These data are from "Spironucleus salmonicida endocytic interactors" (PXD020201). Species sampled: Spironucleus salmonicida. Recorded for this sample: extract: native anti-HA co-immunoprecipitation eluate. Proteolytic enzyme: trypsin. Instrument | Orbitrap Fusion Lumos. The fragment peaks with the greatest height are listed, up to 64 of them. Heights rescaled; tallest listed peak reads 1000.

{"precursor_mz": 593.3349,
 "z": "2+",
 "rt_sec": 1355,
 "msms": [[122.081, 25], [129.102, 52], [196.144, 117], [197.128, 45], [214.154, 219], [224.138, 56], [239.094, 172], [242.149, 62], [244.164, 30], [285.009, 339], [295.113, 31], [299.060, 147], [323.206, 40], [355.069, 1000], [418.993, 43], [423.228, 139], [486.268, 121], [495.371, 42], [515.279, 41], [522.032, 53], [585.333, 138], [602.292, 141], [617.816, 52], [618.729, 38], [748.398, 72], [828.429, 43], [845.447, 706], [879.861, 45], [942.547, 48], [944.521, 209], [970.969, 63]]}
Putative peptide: QIVPYVNQPK
Est. probability: 0.99
Mass error: -0.1 ppm; Intensity explained: 48%; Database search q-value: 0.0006; Source protein: Mib_herc2 domain-containing protein (SS50377_10271, V6M003); Residues the ladder does not order: Q1-I2, N7-Q8, P9-K10
Interpreted peaks: 129.10 -> y1-H2O, 197.13 -> internal VP, 214.15 -> a2, 224.14 -> b2-H2O, 242.15 -> b2, 244.16 -> y2, 323.21 -> b3-H2O, 423.23 -> y7++, 486.27 -> y4, 585.33 -> y5, 602.29 -> internal PYVNQ, 748.40 -> y6, 828.43 -> y7-NH3, 845.45 -> y7, 944.52 -> y8